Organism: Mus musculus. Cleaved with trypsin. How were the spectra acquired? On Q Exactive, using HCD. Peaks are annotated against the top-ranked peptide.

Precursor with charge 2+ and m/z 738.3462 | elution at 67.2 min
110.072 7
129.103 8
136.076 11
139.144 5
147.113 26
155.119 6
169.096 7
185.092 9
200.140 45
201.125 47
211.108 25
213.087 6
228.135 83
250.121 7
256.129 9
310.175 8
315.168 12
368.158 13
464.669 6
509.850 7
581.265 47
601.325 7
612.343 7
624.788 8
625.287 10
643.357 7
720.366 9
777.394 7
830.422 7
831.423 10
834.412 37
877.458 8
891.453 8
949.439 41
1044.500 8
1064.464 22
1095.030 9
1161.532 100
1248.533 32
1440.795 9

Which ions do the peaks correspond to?
y6 = 720.366; y7 = 777.394; y8 = 834.412; y9 = 949.439; y10 = 1064.464; y11 = 1161.532; y11^2 = 581.265; y12 = 1248.533; y12^2 = 624.788; b2 = 228.135; b3 = 315.168; b2-17 = 211.108; a2 = 200.140; int. SP = 185.092; int. LS = 201.125; int. PD = 213.087; y12^2 13C = 625.287

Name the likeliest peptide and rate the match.
NLSPDDGGSVEVMR
ID confidence: 99%

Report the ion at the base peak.
The signal at m/z 1161.532 corresponds to y11, namely the last 11 residues (PDDGGSVEVMR), charge 1+.

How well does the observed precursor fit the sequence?
The m/z calculates to 738.3434, so the error is +3.8 ppm.

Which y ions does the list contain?
y6, y7, y8, y9, y10, y11 and y12.